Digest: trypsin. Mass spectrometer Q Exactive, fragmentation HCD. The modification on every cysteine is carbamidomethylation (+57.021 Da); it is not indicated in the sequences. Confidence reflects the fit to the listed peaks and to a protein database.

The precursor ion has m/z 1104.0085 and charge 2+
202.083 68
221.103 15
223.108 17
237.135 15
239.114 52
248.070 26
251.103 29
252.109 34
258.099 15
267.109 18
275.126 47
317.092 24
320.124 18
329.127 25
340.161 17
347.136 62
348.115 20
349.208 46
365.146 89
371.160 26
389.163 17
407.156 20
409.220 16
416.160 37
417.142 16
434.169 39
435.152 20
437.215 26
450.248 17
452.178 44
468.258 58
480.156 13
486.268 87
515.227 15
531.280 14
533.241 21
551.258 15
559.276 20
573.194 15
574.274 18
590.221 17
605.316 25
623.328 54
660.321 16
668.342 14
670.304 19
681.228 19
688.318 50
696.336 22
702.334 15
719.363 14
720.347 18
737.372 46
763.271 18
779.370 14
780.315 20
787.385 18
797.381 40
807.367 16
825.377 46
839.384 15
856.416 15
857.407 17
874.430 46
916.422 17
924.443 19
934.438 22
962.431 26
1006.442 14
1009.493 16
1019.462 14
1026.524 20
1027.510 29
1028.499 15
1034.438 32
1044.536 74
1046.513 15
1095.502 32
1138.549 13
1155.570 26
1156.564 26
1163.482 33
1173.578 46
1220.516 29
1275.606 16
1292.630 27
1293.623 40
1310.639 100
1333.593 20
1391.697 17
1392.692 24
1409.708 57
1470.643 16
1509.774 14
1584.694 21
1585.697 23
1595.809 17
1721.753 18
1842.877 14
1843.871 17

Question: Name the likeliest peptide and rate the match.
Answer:
- NSYSCSVVHEGLHNHHTTK, 0.99

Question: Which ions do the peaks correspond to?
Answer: 202.083 is b2, 221.103 is internal HT-H2O, 223.108 is internal SY-CO, 237.135 is internal VH, 239.114 is internal HT, 248.070 is internal SC, 251.103 is internal SY, 252.109 is internal HN, 267.109 is internal HE, 275.126 is internal HH, 340.161 is internal HTT, 347.136 is b3-H2O, 349.208 is y3, 365.146 is b3, 434.169 is b4-H2O, 435.152 is b4-NH3, 437.215 is internal HEGL, 452.178 is b4, 468.258 is y4-H2O, 486.268 is y4, 605.316 is y5-H2O, 623.328 is y5, 681.228 is b6-H2O, 719.363 is y6-H2O, 720.347 is y6-NH3, 737.372 is y6, 856.416 is y7-H2O, 857.407 is y7-NH3, 874.430 is y7, 1006.442 is a9, 1026.524 is y9-H2O, 1027.510 is y9-NH3, 1034.438 is b9, 1044.536 is y9, 1095.502 is precursor-NH3^2, 1155.570 is y10-H2O, 1156.564 is y10-H2O 13C, 1163.482 is b10, 1173.578 is y10, 1292.630 is y11-H2O, 1293.623 is y11-NH3, 1310.639 is y11, 1333.593 is b12, 1391.697 is y12-H2O, 1392.692 is y12-NH3, 1409.708 is y12, 1470.643 is b13, 1584.694 is b14, 1585.697 is b14 13C, 1595.809 is y14, 1721.753 is b15, 1842.877 is y16, 1843.871 is y16 13C

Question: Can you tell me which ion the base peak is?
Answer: The ion at m/z 1310.639 is y11, corresponding to the last 11 residues (HEGLHNHHTTK), charge 1+.

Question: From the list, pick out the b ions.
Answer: b2, b3, b4, b9, b10, b12, b13, b14 and b15.